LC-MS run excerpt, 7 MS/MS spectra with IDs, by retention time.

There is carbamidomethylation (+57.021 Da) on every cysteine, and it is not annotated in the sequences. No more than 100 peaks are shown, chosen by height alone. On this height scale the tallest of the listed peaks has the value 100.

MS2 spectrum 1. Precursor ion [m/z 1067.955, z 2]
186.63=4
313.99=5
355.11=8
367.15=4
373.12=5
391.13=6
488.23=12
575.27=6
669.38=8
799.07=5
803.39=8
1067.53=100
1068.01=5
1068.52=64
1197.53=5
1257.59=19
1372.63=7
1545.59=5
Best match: ETCVSGEDPTQGADLSPDEK (confidence 90%)
Identified fragments: {"373.12": "b3-H2O", "391.13": "b3", "488.23": "y4", "575.27": "y5", "803.39": "y7", "1257.59": "y12", "1372.63": "y13"}

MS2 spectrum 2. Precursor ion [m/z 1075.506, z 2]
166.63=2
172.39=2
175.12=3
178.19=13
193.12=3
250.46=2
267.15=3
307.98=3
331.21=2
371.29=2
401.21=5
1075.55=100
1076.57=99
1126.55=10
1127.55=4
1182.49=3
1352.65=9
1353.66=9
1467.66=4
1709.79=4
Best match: GAVNVGGQDPEPGQDLSQPER (confidence 90%)
Identified fragments: {"175.12": "y1", "401.21": "y3", "1126.55": "y10", "1127.55": "y10 isotope", "1352.65": "y12", "1353.66": "y12 isotope", "1467.66": "y13", "1709.79": "y16"}

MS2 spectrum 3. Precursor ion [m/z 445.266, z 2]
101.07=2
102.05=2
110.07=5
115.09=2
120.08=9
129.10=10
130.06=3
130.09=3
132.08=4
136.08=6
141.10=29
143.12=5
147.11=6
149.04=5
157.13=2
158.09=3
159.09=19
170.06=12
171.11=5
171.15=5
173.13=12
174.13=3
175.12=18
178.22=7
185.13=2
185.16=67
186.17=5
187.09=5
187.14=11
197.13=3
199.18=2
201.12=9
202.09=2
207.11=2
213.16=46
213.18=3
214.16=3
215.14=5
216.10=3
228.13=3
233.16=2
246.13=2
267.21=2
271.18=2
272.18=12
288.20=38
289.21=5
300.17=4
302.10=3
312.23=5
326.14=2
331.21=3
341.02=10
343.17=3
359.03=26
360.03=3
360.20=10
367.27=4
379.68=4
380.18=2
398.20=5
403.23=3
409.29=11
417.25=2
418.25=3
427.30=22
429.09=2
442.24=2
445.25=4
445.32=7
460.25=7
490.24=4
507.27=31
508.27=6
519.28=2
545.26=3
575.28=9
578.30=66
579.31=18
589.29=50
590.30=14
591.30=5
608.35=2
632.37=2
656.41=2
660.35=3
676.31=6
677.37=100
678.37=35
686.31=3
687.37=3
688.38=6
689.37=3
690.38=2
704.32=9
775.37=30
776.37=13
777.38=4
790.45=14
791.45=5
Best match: VLVAFGQR (confidence 99%)
Identified fragments: {"101.07": "imm Q", "120.08": "imm F", "143.12": "VA-CO internal", "158.09": "y1-NH3", "171.11": "VA internal", "175.12": "y1", "185.16": "a2", "186.17": "a2 isotope", "213.16": "b2", "214.16": "b2 isotope", "312.23": "b3", "343.17": "y3-NH3", "360.20": "y3", "490.24": "y4-NH3", "507.27": "y4", "508.27": "y4 isotope", "578.30": "y5", "579.31": "y5 isotope", "660.35": "y6-NH3", "677.37": "y6", "678.37": "y6 isotope", "790.45": "y7"}

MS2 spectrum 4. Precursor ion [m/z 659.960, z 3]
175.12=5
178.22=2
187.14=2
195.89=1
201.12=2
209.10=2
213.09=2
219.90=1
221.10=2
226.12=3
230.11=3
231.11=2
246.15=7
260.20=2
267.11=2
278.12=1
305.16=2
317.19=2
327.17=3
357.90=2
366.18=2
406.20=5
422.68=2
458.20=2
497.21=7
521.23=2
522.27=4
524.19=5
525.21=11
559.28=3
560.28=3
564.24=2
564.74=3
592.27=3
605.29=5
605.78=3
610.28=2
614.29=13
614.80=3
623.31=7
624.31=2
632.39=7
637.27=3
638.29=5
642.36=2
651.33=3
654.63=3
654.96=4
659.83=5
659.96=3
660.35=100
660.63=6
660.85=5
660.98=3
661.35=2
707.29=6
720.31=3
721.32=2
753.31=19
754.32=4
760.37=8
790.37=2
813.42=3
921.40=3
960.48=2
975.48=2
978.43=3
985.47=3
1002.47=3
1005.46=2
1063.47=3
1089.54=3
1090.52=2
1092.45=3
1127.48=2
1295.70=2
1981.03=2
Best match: (pyro)-QSGMHLTLPDAHDADSGSR (confidence 99%)
Identified fragments: {"175.12": "y1", "406.20": "y4", "422.68": "y8++", "458.20": "y9++", "521.23": "y5", "524.19": "b5", "564.24": "y11++", "564.74": "y11++ isotope", "592.27": "y6", "637.27": "b6", "659.96": "p+++", "707.29": "y7", "720.31": "b7-H2O", "1063.47": "b10", "1127.48": "y11"}

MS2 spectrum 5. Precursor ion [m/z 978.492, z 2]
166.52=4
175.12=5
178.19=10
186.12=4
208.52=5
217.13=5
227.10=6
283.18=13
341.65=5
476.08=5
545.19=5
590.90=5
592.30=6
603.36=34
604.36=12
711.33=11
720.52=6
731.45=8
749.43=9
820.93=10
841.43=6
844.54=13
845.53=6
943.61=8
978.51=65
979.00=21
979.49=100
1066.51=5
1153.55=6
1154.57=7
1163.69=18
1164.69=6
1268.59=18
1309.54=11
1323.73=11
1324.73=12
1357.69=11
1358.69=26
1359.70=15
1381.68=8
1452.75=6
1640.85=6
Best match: FQDNGACGYVLKPAFLR (confidence 90%)
Identified fragments: {"175.12": "y1", "545.19": "b5-NH3", "603.36": "y5", "604.36": "y5 isotope", "731.45": "y6", "844.54": "y7", "943.61": "y8", "1163.69": "y10", "1164.69": "y10 isotope", "1323.73": "y11", "1324.73": "y11 isotope"}

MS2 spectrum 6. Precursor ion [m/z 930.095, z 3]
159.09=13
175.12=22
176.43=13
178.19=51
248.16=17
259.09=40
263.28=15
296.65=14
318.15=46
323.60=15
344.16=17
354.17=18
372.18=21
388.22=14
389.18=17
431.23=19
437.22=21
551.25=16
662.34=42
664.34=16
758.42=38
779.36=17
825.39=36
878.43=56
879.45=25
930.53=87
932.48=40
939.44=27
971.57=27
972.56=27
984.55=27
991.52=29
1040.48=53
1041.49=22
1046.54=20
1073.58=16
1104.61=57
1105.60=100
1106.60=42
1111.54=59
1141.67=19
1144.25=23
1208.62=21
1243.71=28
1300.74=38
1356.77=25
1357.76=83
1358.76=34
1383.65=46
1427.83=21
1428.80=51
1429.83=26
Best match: EEILENWNMFVGSQATNYGEDLTK (confidence 90%)
Identified fragments: {"159.09": "imm W", "248.16": "y2", "259.09": "b2", "344.16": "GSQA internal", "354.17": "b3-H2O", "372.18": "b3", "662.34": "y6", "825.39": "y7", "939.44": "y8", "1040.48": "y9", "1041.49": "y9 isotope", "1111.54": "y10", "1383.65": "y13"}
Probably co-isolated: LGM(ox)IAGGTGITPMLQLIR [z=2] - y1 175.12, b3 318.15, b4 431.23, y8 971.57, y10 1141.67, y13 1356.77

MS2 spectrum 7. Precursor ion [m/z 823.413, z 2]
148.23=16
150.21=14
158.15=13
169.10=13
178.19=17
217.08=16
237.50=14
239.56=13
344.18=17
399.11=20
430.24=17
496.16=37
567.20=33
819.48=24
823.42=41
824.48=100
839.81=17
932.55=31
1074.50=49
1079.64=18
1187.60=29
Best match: (pyro)-QDGDPAFLYLLSAPR (confidence 90%)
Identified fragments: {"169.10": "PA internal", "399.11": "b4", "430.24": "y4", "496.16": "b5", "567.20": "b6", "819.48": "y7", "932.55": "y8", "1079.64": "y9"}

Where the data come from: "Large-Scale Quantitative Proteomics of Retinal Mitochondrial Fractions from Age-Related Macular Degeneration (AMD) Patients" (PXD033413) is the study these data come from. The sample was prepared from Homo sapiens. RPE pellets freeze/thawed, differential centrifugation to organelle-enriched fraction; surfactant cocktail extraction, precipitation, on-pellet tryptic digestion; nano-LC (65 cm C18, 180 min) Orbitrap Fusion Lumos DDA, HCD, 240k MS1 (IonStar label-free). Sample details: material: retinal pigment epithelium, organelle-enriched fraction; clinical group: no AMD (Minnesota Grading System stage 1). Digestion protease: trypsin. Which instrument? Orbitrap Fusion Lumos.